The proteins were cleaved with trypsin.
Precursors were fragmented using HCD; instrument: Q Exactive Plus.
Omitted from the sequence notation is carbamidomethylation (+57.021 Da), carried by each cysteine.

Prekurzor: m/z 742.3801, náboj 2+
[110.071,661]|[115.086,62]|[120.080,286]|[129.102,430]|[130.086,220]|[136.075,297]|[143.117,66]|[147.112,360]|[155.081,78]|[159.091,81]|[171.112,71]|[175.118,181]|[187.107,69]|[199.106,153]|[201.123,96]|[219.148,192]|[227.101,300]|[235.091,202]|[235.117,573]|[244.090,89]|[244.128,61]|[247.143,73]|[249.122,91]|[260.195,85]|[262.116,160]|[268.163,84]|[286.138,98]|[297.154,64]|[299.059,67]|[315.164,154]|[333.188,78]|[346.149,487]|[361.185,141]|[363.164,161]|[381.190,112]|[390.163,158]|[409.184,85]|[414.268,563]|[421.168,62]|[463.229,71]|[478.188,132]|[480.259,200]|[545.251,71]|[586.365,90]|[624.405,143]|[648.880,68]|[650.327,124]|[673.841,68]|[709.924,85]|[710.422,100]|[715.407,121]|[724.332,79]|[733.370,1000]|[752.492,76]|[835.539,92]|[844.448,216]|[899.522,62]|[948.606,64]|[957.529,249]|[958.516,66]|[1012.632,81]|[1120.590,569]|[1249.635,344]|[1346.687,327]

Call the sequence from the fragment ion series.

The precursor sits at m/z 742.3801 with charge 2+, so the neutral mass is 1482.746 Da.

y ladder as read from the C-terminus, with water plus a proton (19.018) as the base:
y1 175.118: +156.100 = R
y? 586.365: +411.247 = an unread stretch
y? 715.407: +129.042 = E
y? 844.448: +129.041 = E
y? 957.529: +113.081 = L/I
y? 1120.590: +163.061 = Y
y? 1249.635: +129.045 = E
y? 1346.687: +97.052 = P
Mass difference, last y ion to MH+: 137.07 = H

From these steps alone: HPEYLEE<411.247>R. L = Leu or Ile.

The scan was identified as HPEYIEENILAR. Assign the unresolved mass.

411.247 Da is NILA, whose residues add up to 411.248.
The whole peptide comes to 1482.747 Da, against 1482.746 measured.

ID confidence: 99%
Fragment annotation: imm. H at 110.071, imm. Y at 136.075, y1 at 175.118, internal PE-CO at 199.106, internal PE at 227.101, b2 at 235.117, internal EN at 244.090, b3-H2O at 346.149, internal PEY at 390.163, y5 at 586.365, y11 2+ at 673.841, y6 at 715.407, p-H2O 2+ at 733.370, y7 at 844.448, y8 at 957.529, y9 at 1120.590, y10 at 1249.635, y11 at 1346.687